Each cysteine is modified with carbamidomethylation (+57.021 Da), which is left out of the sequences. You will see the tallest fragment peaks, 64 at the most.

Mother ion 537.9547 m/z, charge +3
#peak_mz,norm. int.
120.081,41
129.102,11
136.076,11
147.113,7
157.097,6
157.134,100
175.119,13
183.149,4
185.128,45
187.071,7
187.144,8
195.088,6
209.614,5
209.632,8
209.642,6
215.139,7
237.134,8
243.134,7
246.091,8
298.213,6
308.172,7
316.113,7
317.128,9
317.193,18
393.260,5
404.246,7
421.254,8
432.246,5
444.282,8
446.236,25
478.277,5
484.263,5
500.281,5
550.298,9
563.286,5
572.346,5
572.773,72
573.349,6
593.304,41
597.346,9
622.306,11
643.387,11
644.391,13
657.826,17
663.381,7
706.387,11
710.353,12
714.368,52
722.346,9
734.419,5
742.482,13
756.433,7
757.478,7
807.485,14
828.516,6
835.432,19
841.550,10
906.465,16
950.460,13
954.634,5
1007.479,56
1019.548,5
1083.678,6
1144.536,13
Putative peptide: ALLAVHGN[Deamidated]EIFEAAR - 0.98
Mods: deamidation on N8; Chemical formula: C72H114N20O22; Monoisotopic mass: 1610.8417 Da; Intensity explained: 69%; Bond coverage: 12 of 14; Species: Cupriavidus necator; Residues the ladder does not order: A1-L2
What each peak is: 157.134: a2; 572.773: y10^2; 1007.479: y9; 714.368: y13^2; 185.128: b2; 593.304: y5; 120.081: imm. F; 446.236: y4; 835.432: y7; 317.193: y3; 657.826: y12^2; 906.465: b9; 644.391: b7-H2O; 950.460: y8; 1144.536: y10; 175.119: y1; 706.387: y6; 622.306: y11^2; 421.254: internal LAVH; 237.134: internal VH; 215.139: internal EI-CO; 308.172: internal AVH; 243.134: internal EI; 195.088: internal HG; 298.213: b3; 1019.548: b10

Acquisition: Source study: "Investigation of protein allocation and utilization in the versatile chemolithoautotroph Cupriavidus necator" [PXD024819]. Organism of origin: Cupriavidus necator H16. Sample conditions: strain: H16 (DSM 428); genome: GCA_000009285.2; material: whole cells; setting: chemostat steady state; medium: minimal medium, ammonium limitation (fructose carbon source); dilution rate: 0.20 per hour. Enzyme used for proteolysis: trypsin. Run on Q Exactive HF, fragmented with HCD.